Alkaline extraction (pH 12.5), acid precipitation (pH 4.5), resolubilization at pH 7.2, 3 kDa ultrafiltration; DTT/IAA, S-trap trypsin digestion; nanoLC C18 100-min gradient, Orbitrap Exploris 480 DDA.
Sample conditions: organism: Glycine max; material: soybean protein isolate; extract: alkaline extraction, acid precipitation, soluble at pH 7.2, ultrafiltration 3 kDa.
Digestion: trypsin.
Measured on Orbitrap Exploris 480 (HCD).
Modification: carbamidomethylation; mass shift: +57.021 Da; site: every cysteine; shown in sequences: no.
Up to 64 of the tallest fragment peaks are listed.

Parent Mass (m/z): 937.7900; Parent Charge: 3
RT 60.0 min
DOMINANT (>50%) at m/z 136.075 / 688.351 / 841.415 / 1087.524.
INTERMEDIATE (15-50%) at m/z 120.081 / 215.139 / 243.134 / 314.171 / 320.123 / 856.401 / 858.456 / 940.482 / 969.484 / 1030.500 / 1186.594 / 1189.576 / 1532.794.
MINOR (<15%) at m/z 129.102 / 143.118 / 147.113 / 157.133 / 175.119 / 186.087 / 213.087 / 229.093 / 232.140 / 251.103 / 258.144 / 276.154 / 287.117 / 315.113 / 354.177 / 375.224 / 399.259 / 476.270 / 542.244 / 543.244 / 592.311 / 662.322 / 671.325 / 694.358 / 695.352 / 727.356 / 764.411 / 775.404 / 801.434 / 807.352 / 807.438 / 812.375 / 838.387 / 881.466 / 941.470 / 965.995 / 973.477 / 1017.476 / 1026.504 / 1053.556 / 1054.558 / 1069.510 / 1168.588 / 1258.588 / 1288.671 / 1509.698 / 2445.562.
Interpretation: IEAIDEANLGYSYSVVGGDGLPDTVEK, probability 0.99
Modifications: none
Molecular formula: C123H191N29O46
Calculated monoisotopic mass: 2810.3498 Da
Error: -0.6 ppm
Share of listed intensity explained: 57%
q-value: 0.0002
Source protein: Bet v I/Major latex protein domain-containing protein (LOC100527731, C6T588)
Protein's organism: Glycine max
Observed mass: 2810.348 Da
Residues whose order the peaks leave open: I1-E2, I4-E6, A7-N8, S12-V15, P22-D23
Peak labels: y1-H2O at 129.102, immonium Y at 136.075, y1 at 147.113, int. AN at 186.087, int. PD at 213.087, a2 at 215.139, b2 at 243.134, int. YS at 251.103, y2-H2O at 258.144, y2 at 276.154, b3 at 314.171, y3 at 375.224, y4 at 476.270, int. PDTVE at 542.244, b6 at 671.325, y6 at 688.351, y7 at 801.434, b8-H2O at 838.387, b8 at 856.401, y8 at 858.456, b9 at 969.484, y9 at 973.477, b10 at 1026.504, y10 at 1030.500, y11-H2O at 1069.510, y11 at 1087.524, y12-H2O at 1168.588, y12 at 1186.594, b11 at 1189.576, b12-H2O at 1258.588